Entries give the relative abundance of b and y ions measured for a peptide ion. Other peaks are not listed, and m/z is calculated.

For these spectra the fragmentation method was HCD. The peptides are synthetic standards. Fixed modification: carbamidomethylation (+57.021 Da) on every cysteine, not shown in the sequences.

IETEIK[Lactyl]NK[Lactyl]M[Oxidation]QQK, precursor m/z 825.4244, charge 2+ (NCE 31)
147.1128 52 y1
243.1339 98 b2
275.1714 10 y2
344.1816 47 b3
403.2299 20 y3
473.2242 36 b4
532.7739 4 y7++
550.2654 40 y4
586.3083 4 b5
589.3159 14 y8++
750.3815 47 y5
786.4244 4 b6
864.4244 100 y6
1064.5405 70 y7
1100.5834 5 b8
1177.6245 26 y8
1247.6188 4 b9
1306.6671 11 y9
1407.7148 7 y10
1536.7574 7 y11

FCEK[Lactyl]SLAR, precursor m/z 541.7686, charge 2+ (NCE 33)
175.1190 69 y1
246.1561 71 y2
359.2401 12 y3
446.2722 38 y4
646.3882 41 y5
775.4308 100 y6

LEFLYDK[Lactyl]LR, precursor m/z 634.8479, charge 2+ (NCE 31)
175.1190 15 y1
243.1339 96 b2
288.2030 7 y2
302.1767 1 y4++
383.7083 3 y5++
390.2024 32 b3
440.2504 1 y6++
488.3191 26 y3
503.2864 2 b4
513.7845 1 y7++
578.3058 1 y8++
603.3461 36 y4
766.4094 100 y5
781.3767 1 b6
879.4935 47 y6
1026.5619 72 y7
1094.5768 1 b8
1155.6045 12 y8

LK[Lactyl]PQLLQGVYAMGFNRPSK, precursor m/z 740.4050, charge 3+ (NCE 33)
147.1128 39 y1
234.1448 20 y2
314.2074 55 b2
487.2987 15 y4
805.4315 19 y7
840.9481 14 y15++
936.4720 45 y8
953.5038 100 y17++
1007.5091 31 y9
1170.5724 53 y10
1326.6624 54 y12
1454.7209 32 y13
1567.8049 15 y14

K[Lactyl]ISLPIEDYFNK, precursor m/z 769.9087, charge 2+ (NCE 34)
147.1128 28 y1
261.1557 20 y2
314.2074 80 b2
401.2395 79 b3
408.2242 23 y3
571.2875 32 y4
815.3570 24 y6
1025.4939 100 y8
1138.5779 15 y9
1225.6100 65 y10
1278.6616 37 b10

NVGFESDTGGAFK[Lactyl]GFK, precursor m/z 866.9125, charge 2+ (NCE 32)
147.1128 33 y1
214.1186 100 b2
271.1401 52 b3
294.1812 9 y2
351.2027 34 y3
418.2085 12 b4
492.7611 2 y9++
547.2511 8 b5
551.3188 34 y4
593.7906 5 y11++
698.3872 21 y5
720.3255 9 b14++
769.4243 15 y6
793.8597 2 b15++
826.4457 17 y7
883.4672 38 y8
984.5149 25 y9
1099.5419 20 y10
1186.5739 39 y11
1315.6165 28 y12
1462.6849 10 y13
1519.7063 31 y14

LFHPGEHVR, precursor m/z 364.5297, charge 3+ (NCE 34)
175.1190 44 y1
206.1268 3 y3++
274.1874 17 y2
299.1588 5 y5++
347.6852 27 y6++
398.2187 4 b3
411.2463 21 y3
416.2146 4 y7++
540.2889 7 y4
597.3104 57 y5
694.3631 100 y6

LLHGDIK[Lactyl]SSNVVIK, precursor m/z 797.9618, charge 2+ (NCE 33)
147.1128 34 y1
227.1754 4 b2
260.1969 37 y2
359.2653 14 y3
364.2343 36 b3
458.3337 5 y4
468.7611 8 b8++
536.2827 13 b5
569.2986 9 b10++
618.8328 21 b11++
649.3668 14 b6
659.4086 10 y6
684.8777 100 y12++
746.4407 14 y7
849.4828 21 b7
946.5568 24 y8
1059.6409 11 y9
1137.5898 21 b10
1174.6677 9 y10
1231.6892 43 y11
1236.6583 22 b11
1335.7267 22 b12
1368.7482 10 y12

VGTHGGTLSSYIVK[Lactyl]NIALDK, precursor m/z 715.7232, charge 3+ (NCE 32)
147.1128 100 y1
262.1397 45 y2
362.1928 7 b8++
375.2238 43 y3
395.2037 17 b4
405.7089 5 b9++
437.2556 11 y7++
446.2609 41 y4
449.2249 8 b10++
452.2252 11 b5
486.7899 9 y8++
509.2467 5 b6
530.7565 2 b11++
543.3319 14 y9++
559.3450 12 y5
587.2986 10 b12++
610.2944 15 b7
636.8328 6 b13++
668.3796 4 y11++
673.3879 65 y6
723.3784 33 b8
736.8908 5 b14++
793.9123 5 b15++
810.4105 19 b9
850.4543 1 b16++
873.5040 61 y7
885.9729 2 b17++
897.4424 44 b10
972.5724 87 y8
1060.5059 41 b11
1085.6565 23 y9
1173.5898 14 b12
1248.7198 5 y10
1272.6583 10 b13
1335.7518 3 y11

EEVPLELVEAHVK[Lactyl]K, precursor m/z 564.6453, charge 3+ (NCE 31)
147.1128 100 y1
259.0925 75 b2
327.7003 8 y5++
347.2289 23 y2
358.1609 73 b3
441.7558 13 y7++
446.2973 5 y3
455.2137 6 b4
498.2979 10 y8++
562.8192 23 y9++
583.3562 14 y4
619.3611 24 y10++
654.3933 11 y5
667.8876 35 y11++
673.3535 7 b12++
717.4218 10 y12++
783.4359 45 y6
882.5043 25 y7
909.4928 2 b8
995.5884 16 y8
1124.6310 17 y9
1237.7151 7 y10

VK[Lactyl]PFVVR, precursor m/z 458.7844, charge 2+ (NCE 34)
175.1190 19 y1
274.1874 1 y2
300.1918 8 b2
309.1921 6 y5++
373.2558 4 y3
409.2502 2 y6++
520.3242 8 y4
617.3770 100 y5
817.4930 2 y6